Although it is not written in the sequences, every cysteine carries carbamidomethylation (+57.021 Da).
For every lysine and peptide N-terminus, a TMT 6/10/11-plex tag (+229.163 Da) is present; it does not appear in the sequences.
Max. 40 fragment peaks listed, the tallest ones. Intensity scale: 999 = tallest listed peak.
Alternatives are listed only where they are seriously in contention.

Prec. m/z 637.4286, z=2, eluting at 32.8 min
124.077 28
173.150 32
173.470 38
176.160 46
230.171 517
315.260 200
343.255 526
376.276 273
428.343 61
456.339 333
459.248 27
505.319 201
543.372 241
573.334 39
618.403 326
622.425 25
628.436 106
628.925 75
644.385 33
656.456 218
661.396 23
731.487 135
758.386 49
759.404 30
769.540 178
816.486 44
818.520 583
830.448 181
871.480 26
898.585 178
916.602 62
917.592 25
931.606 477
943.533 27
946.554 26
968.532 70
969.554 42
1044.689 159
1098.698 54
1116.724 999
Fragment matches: 376.28 is y1; 505.32 is y2; 618.40 is y3; 731.49 is y4; 818.52 is y5; 931.61 is y6; 343.26 is b1; 456.34 is b2; 543.37 is b3; 656.46 is b4; 769.54 is b5; 898.59 is b6; 315.26 is a1; 428.34 is a2; 230.17 is cleaved tag
Rank 1: LISILEK
P(correct): 98%
PTMs: only the fixed ones
Molecular formula: C54[13C]8H110N10[15N]2O15
Monoisotopic mass: 1272.8423 Da
Intensity explained: 66%
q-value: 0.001
Measured neutral mass: 1272.843 Da
Stretches of unproven order: none

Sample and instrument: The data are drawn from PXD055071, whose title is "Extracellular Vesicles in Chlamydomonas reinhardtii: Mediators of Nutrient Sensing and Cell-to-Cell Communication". The sample is from Chlamydomonas reinhardtii. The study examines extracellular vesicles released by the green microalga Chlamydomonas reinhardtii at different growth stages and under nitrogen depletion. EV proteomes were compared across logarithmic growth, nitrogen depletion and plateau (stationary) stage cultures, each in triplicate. The sample was digested using trypsin. Spectra from Orbitrap Fusion, fragmentation method HCD.